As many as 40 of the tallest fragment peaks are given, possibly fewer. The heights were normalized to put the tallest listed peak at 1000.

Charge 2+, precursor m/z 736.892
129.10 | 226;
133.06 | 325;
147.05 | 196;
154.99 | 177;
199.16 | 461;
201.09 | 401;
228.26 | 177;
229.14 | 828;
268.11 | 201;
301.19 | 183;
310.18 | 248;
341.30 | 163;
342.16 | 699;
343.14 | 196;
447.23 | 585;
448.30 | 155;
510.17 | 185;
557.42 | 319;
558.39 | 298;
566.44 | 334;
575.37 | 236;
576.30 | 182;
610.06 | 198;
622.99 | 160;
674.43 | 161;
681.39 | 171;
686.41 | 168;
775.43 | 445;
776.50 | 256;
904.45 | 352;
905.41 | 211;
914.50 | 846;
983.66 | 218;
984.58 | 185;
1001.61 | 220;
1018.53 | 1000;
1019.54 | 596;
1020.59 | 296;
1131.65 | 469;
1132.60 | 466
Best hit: IDILNETVQHYK
Confidence: 0.99
Explained intensity: 61%; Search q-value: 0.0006; Protein: DivIVA family protein (Ccel_3443, B8I1U6); Position in protein: 51-62; Observed mass: 1471.769 Da; Order not fixed by the main ion series: I1-D2
Peak assignments:
1018.53  y8
229.14  b2
342.16  b3
1019.54  y8+i
447.23  y3
1131.65  y9
775.43  y6
201.09  a2
904.45  y7
566.44  y9^2
557.42  y9-H2O^2 or y4-H2O
776.50  y6+i
310.18  y2
575.37  y4
129.10  y1-H2O
905.41  y7+i
147.05  y1
681.39  b6-NH3
674.43  y5
622.99  y10^2
448.30  y3+i

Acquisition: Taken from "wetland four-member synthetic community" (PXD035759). Experimental condition: organism: Ruminiclostridium cellulolyticum + Desulfovibrio vulgaris + Methanospirillum hungatei + Methanosaeta concilii; strain: H10 + Hildenborough + JF-1 + GP6; material: cells (quad-culture cell pellet); medium: modified VM medium with 10 g/L cellulose. Digest: trypsin. MS2 spectra: HCD, acquired on LTQ Orbitrap Elite. Fragments were measured at unit resolution, so match them within 0.5 m/z.